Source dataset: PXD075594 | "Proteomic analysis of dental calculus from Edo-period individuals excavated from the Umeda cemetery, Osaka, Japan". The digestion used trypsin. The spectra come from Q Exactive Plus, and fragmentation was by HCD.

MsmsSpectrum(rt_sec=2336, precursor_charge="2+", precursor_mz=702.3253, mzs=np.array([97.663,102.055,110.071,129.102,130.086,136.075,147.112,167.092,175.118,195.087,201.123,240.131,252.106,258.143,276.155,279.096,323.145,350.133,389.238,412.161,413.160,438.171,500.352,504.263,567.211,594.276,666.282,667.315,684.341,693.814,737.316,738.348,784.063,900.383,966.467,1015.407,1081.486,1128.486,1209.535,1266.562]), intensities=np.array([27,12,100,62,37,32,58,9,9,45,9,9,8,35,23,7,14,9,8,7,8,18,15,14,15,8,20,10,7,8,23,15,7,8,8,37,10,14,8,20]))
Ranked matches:
* HGGAN[+0.9840]EVAYDIQ[+0.9840]K (secure)
Modifications: deamidation on N5 and deamidation on Q12
Chemical formula: C60H90N16O23
Intensity explained: 82%
Bond coverage: 12 of 12
Marked peaks: E immonium (102.06); H immonium (110.07); y1-H2O (129.10); y1-NH3 (130.09); Y immonium (136.08); y1 (147.11); a2 (167.09); b2 (195.09); b3 (252.11); y2-H2O (258.14); y2 (276.16); int(YD) (279.10); b4 (323.15); int(AYD) (350.13); y3 (389.24); b5 (438.17); y4 (504.26); b6 (567.21); b7 (666.28); parent-NH3^2 (693.81); b8 (737.32); b9 (900.38); y8 (966.47); b10 (1015.41); y9 (1081.49); b11 (1128.49); y12 (1266.56)